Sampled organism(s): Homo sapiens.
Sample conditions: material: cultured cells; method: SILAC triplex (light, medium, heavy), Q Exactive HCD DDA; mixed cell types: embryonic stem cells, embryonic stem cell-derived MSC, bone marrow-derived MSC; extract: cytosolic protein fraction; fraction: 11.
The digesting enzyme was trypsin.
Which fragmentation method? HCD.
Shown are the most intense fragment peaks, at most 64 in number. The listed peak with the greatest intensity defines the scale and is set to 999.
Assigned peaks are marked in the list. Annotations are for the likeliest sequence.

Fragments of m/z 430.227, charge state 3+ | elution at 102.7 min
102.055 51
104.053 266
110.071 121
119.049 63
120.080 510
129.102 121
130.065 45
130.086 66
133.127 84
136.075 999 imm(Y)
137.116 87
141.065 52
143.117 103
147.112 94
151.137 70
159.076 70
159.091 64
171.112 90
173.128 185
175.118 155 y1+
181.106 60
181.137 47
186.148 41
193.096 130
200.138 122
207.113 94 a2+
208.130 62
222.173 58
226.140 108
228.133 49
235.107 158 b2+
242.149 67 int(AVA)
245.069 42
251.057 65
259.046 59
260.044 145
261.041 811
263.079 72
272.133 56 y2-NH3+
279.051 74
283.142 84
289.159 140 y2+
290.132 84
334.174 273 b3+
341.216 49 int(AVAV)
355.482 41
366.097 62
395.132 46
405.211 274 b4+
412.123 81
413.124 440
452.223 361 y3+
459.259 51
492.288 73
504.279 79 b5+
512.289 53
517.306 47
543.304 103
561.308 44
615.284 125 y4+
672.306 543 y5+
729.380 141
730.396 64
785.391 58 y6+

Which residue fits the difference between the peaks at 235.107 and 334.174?
The interval measures 99.067 and matches valine (V), residue mass 99.068.

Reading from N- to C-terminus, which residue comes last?
That is arginine (R).

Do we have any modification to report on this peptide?
Modifications to report: none.

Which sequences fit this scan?
YAVAVLGYYNR
Chance of being right: 0.99

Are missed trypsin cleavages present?
It has none.

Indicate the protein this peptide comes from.
Integrin alpha-11 (ITGA11, Q9UKX5), residues 295 to 305.

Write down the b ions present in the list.
b2, b3, b4 and b5.

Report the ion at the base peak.
m/z 136.075 is identified as imm(Y), representing the immonium ion of tyrosine.